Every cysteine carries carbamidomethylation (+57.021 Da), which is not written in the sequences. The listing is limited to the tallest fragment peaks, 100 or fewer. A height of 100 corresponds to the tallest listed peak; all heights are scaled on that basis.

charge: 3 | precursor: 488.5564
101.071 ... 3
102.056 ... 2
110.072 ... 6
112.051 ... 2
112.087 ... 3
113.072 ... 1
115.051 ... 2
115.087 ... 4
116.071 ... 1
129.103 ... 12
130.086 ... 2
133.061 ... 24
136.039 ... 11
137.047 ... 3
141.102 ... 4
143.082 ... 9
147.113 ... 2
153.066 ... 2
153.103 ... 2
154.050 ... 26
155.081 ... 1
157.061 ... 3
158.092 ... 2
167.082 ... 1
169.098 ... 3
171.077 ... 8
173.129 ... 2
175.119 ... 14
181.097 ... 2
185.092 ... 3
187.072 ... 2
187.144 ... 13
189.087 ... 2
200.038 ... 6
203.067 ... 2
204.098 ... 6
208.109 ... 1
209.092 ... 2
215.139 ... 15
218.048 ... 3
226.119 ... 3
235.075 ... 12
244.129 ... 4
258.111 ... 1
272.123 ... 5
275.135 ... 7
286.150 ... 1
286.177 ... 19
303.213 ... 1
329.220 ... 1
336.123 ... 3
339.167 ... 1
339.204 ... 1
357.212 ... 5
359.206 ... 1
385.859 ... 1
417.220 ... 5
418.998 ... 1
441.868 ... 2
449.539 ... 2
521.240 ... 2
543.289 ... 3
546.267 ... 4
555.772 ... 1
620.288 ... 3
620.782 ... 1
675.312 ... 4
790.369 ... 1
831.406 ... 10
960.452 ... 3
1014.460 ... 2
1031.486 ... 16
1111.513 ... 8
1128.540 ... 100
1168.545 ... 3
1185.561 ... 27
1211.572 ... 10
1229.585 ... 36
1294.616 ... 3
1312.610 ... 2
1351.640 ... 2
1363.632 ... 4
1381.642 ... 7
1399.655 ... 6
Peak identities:
| m/z | ion |
|---|---|
| 175.12 | y1 |
| 417.22 | y3 |
| 546.27 | y4 |
| 675.31 | y5 |
| 831.41 | y6 |
| 960.45 | y7 |
| 1031.49 | y8 |
| 1128.54 | y9 |
| 1229.59 | y10 |
| 235.08 | b2 |
| 336.12 | b3 |
| 158.09 | y1-NH3 |
| 286.15 | y2-NH3 |
| 1014.46 | y8-NH3 |
| 1111.51 | y9-NH3 |
| 555.77 | y9-H2O(2+) |
| 1211.57 | y10-H2O |
| 171.08 | b2-CH4SO |
| 272.12 | b3-CH4SO |
| 141.10 | internal PA-CO |
| 169.10 | internal PA |
| 101.07 | Q immonium |
| 102.06 | E immonium |
| 112.09 | R-NH3 immonium |
Candidate: SM(+15.99)TPAEREENQR
Est. probability: 99%
Calculated monoisotopic mass: 1462.6471 Da
Precursor mass error: +0.2 ppm
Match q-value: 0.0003
Order not fixed by the main ion series: S1-M2, N10-Q11

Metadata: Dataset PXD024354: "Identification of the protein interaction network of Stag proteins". The biological source of the sample is Homo sapiens. Experimental condition: strain: HCT116 RAD21-mAID-mClover OsTIR1; material: chromatin-bound protein immunoprecipitate. Digestion of the proteins employed trypsin. Run on Q Exactive. Fragment peaks have been charge-reduced to 1+ wherever their charge could be determined.